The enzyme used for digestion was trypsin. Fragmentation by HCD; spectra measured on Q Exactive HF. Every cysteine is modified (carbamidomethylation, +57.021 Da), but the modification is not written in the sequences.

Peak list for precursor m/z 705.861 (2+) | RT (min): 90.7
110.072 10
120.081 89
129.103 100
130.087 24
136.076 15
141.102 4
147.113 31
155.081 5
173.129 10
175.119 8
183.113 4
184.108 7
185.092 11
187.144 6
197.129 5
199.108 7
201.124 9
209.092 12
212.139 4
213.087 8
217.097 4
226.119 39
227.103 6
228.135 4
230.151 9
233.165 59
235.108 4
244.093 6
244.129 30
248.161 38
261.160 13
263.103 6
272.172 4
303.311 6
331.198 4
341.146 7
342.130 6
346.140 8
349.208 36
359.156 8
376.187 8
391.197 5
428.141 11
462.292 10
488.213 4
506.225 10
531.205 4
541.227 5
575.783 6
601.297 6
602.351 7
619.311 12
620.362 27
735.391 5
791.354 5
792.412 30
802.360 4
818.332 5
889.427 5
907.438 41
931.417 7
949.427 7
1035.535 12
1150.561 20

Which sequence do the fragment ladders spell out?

The precursor ion at m/z 705.861 carries charge 2+, so its neutral mass is 1409.707 Da.

y series read C-terminus first; origin at water plus a proton (19.018):
y1 147.113: +128.095 = K
y2 248.161: +101.048 = T
y3 349.208: +101.047 = T
y4 462.292: +113.084 = L/I
y6 620.362: +158.070 = a gap that could be A + S, or G + T
y7 735.391: +115.029 = D
y8 792.412: +57.021 = G
y9 907.438: +115.026 = D
y10 1035.535: +128.097 = K
y11 1150.561: +115.026 = D
Gap between the last y ion and the whole peptide (MH+): 260.15 = a gap that could be F + L/I

Take a proton (1.007) as the start and read the b series from the N-terminus:
b2 261.160: +260.153 = a gap that could be F + L/I
b3 376.187: +115.027 = D
b5 619.311: +243.124 = a gap that could be D + K, or R + S
b7 791.354: +172.043 = a gap that could be D + G
b9 949.427: +158.073 = a gap that could be A + S, or G + T

These singly charged ions give only part of the sequence: [260.153]DKDGD[158.073]LTTK. Read L as L or I.

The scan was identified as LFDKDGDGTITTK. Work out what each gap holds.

260.153: LF, 260.152 by calculation
158.073: GT, 158.069 by calculation
The peptide's calculated mass is 1409.704 Da.

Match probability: 99%
Peak labels: 147.113 y1, 248.161 y2, 349.208 y3, 462.292 y4, 620.362 y6, 735.391 y7, 792.412 y8, 907.438 y9, 1035.535 y10, 1150.561 y11, 575.783 y11²⁺, 261.160 b2, 376.187 b3, 619.311 b5, 791.354 b7, 949.427 b9, 129.103 y1-H2O, 130.087 y1-NH3, 230.151 y2-H2O, 331.198 y3-H2O, 602.351 y6-H2O, 889.427 y9-H2O, 601.297 b5-H2O, 931.417 b9-H2O, 233.165 a2, 235.108 int. FD-CO, 244.129 int. DK, 263.103 int. FD, 359.156 int. DKD, 391.197 int. FDK, 506.225 int. FDKD, 120.081 immonium F